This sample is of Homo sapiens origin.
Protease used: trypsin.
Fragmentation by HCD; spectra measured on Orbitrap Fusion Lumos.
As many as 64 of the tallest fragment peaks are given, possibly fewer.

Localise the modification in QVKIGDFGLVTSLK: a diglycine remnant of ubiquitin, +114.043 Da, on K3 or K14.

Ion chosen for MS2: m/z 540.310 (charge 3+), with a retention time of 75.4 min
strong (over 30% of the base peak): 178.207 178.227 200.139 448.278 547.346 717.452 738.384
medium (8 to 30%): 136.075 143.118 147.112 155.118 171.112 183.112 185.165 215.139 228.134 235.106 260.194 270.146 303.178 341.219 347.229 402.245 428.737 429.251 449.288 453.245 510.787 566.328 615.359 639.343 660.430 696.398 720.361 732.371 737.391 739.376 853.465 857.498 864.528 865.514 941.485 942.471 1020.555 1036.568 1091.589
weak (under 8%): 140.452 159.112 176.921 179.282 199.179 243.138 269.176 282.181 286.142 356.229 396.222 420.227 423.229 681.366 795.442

The modification resides on K3; written in full, QVK[+114.0429]IGDFGLVTSLK. y4 at 448.278, y5 at 547.346 and y7 at 717.452 will fit K3 but will not fit K14.

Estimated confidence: near certain, 99%
Fragment assignments:
143.12,internal-IG-CO
147.11,y1
171.11,internal-IG
200.14,a2
228.13,b2
260.19,y2
286.14,internal-IGD
347.23,y3
356.23,internal-K[+114.0429]I
448.28,y4
453.25,b3-NH3
547.35,y5
566.33,b4-NH3
660.43,y6
696.40,y12(2+)
717.45,y7
737.39,b6-H2O
738.38,b6-NH3
864.53,y8
941.49,b8-H2O
942.47,b8-NH3
1036.57,y10